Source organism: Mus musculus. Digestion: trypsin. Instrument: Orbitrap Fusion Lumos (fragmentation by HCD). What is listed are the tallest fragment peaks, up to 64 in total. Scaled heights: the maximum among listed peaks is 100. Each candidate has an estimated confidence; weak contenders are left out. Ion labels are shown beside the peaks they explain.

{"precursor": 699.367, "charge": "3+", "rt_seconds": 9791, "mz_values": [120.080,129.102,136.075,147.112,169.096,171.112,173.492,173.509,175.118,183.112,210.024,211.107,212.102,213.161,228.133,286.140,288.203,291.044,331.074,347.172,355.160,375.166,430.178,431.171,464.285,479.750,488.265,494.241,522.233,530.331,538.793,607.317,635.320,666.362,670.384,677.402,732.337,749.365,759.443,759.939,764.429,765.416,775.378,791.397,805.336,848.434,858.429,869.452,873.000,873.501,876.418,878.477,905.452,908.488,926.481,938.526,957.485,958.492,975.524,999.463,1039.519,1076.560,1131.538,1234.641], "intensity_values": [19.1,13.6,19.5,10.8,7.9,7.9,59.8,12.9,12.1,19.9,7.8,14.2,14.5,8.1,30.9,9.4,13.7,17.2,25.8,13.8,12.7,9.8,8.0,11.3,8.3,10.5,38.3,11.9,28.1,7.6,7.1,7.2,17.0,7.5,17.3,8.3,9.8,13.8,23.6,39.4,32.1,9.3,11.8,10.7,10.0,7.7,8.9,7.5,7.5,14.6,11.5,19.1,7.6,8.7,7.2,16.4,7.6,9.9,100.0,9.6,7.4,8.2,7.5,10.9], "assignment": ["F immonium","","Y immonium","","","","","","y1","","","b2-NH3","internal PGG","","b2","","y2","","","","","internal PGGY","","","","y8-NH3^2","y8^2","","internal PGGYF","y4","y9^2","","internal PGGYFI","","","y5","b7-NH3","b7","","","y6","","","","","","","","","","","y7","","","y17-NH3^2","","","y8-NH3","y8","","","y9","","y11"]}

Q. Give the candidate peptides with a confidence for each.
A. LNPGGYFIGTTPNSFELIR (very high)